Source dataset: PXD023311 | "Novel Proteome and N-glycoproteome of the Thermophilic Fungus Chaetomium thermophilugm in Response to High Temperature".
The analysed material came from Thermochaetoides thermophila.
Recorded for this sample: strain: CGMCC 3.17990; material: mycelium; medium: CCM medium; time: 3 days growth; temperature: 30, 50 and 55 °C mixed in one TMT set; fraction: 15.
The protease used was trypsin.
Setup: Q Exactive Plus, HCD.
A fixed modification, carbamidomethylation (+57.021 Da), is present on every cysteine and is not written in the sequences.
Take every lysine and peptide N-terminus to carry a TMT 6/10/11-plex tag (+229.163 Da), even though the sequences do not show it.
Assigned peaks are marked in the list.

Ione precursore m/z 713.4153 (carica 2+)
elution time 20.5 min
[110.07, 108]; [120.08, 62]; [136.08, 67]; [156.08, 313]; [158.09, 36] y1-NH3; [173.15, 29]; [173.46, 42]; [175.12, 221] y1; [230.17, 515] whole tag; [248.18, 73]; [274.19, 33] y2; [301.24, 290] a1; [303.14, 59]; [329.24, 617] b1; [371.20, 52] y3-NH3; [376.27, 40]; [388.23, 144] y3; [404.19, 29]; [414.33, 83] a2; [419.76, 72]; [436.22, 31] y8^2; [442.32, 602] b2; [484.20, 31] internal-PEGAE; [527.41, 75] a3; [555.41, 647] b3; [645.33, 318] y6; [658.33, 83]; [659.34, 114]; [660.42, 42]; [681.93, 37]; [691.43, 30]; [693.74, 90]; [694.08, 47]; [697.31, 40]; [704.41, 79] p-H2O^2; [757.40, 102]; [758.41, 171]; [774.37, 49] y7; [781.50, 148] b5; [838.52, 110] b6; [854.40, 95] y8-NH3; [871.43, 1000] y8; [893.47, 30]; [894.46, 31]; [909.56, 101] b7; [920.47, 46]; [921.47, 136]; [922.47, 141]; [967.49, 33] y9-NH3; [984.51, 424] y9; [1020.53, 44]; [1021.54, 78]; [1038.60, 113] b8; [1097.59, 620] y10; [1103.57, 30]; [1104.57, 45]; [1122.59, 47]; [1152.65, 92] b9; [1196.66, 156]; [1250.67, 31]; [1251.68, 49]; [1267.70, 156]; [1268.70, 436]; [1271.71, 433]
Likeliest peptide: VILPEGAENVR
Assignment confidence: 0.99
Elemental formula: C60[13C]4H109N16[15N]O19 | Calculated monoisotopic mass: 1424.8190 Da | Error: -2.1 ppm | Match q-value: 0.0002 | Source protein: Dolichyl-diphosphooligosaccharide--protein glycosyltransferase subunit 1 (CTHT_0057180, G0SCG8) | Observed mass: 1424.816 Da